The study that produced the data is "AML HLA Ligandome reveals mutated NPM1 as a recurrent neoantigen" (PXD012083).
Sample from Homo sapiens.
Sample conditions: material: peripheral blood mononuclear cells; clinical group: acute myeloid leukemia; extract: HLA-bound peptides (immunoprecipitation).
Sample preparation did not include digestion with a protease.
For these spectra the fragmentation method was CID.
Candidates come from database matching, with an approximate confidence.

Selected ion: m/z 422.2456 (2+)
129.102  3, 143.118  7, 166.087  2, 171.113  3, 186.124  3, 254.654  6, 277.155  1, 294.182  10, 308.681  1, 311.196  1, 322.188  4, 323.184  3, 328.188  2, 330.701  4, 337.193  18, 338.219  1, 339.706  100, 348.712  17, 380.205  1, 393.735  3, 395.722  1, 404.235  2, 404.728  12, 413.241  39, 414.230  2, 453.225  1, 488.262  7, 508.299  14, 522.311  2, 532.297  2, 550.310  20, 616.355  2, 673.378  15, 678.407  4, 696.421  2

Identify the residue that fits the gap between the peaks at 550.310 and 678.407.
The match is lysine (K): gap 128.097, residue mass 128.095.

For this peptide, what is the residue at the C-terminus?
F (phenylalanine).

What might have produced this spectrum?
{"GLGKGHKF": "99%"}

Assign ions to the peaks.
166.087 -> y1 +F; 294.182 -> y2 +K; 488.262 -> y4 +GH; 616.355 -> y5 +K; 308.681 -> y5²⁺; 673.378 -> y6 +G; 337.193 -> y6²⁺; 393.735 -> y7²⁺ +L; 171.113 -> b2 +GL; 550.310 -> b6; 678.407 -> b7 +K; 339.706 -> b7²⁺; 277.155 -> y2-NH3; 338.219 -> b4-H2O; 532.297 -> b6-H2O; 330.701 -> b7-H2O²⁺; 143.118 -> a2; 522.311 -> a6; 413.241 -> prec-H2O²⁺; 186.124 -> internal GK; 323.184 -> internal KGH; 380.205 -> internal GKGH

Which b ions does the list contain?
b2, b6 and b7.

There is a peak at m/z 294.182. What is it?
The ion observed at m/z 294.182 is y2. It represents the last 2 residues (KF), charge 1+.

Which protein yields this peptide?
Large ribosomal subunit protein eL15 (RPL15, P61313), residues 173 to 180.